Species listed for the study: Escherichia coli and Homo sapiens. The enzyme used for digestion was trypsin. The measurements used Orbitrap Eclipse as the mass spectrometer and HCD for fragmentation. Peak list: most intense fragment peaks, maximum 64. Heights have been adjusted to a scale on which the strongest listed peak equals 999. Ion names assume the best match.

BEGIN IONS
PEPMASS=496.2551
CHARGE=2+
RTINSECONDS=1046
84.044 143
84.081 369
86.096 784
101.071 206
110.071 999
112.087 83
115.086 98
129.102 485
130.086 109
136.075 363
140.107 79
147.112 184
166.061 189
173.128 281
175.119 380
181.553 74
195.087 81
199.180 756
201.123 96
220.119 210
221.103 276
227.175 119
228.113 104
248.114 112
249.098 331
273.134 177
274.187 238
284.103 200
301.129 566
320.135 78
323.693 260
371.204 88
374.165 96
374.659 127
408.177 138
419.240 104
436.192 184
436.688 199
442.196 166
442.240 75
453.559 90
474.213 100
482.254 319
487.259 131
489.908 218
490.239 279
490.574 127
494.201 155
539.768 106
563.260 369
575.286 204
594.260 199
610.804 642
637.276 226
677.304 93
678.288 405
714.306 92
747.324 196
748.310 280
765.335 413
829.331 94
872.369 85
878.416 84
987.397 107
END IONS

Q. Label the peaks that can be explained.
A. {"y1": 147.112, "y3": 371.204, "y4": 474.213, "y5": 637.276, "y6": 765.335, "y7": 878.416, "b2": 227.175, "y1-H2O": 129.102, "y1-NH3": 130.086, "y6-H2O": 747.324, "y6-NH3": 748.310, "y6-H2O^2": 374.165, "y6-NH3^2": 374.659, "a2": 199.180, "immonium Q-NH3": 84.044, "immonium K-NH3": 84.081, "immonium L/I": 86.096, "immonium Q": 101.071, "immonium H": 110.071, "immonium Y": 136.075}

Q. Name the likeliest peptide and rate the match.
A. LIQYCHSK
Est. probability: 0.99

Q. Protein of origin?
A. Aldo-keto reductase family 1 member B10 (AKR1B10, O60218, Homo sapiens), residues 196 to 203; the same sequence is also encoded elsewhere (other genes: 1).

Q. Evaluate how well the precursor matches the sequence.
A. Error 0.0 ppm vs. calculated m/z 496.2551.

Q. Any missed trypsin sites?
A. Missed cleavages: none.